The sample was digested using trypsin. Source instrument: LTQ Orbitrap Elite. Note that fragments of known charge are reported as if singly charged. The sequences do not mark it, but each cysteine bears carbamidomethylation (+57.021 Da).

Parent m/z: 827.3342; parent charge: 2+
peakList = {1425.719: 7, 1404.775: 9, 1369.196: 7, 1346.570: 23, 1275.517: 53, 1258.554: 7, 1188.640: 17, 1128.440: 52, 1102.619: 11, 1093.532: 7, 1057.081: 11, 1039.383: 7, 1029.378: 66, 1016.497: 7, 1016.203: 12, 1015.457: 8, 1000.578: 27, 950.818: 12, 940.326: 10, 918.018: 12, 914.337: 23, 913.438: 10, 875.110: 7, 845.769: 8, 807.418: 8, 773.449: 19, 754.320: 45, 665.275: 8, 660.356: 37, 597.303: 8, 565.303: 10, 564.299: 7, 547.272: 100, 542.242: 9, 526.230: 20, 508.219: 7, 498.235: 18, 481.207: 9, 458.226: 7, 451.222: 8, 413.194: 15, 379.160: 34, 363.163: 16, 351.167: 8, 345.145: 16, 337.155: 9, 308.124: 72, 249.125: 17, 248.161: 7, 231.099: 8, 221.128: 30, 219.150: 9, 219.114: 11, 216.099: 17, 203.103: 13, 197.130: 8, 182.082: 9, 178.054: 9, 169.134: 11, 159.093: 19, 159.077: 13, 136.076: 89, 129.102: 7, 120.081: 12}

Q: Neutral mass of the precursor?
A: (m/z − 1.00728) × 2 = 1652.654 Da.

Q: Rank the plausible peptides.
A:
1. SGYAFVDCPDEHWA, 99%

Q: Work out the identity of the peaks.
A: immonium F (120.081), immonium Y (136.076), immonium W (159.093), int. AF (219.114), b(3) (308.124), a(4) (351.167), b(4) (379.160), y(3) (413.194), a(5) (498.235), b(5)-H2O (508.219), b(5) (526.230), y(4) (542.242), y(6) (754.320), y(7) (914.337), y(8) (1029.378), y(9) (1128.440), y(10) (1275.517), y(11) (1346.570)

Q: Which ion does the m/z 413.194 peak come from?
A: m/z 413.194 = y(3); the last 3 residues (HWA), charge 1+.

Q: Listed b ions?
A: b3, b4 and b5.

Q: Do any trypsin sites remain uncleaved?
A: No.

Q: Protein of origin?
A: Insulin-like growth factor 2 mRNA-binding protein 1 (IGF2BP1, Q9NZI8), residues 37 to 50.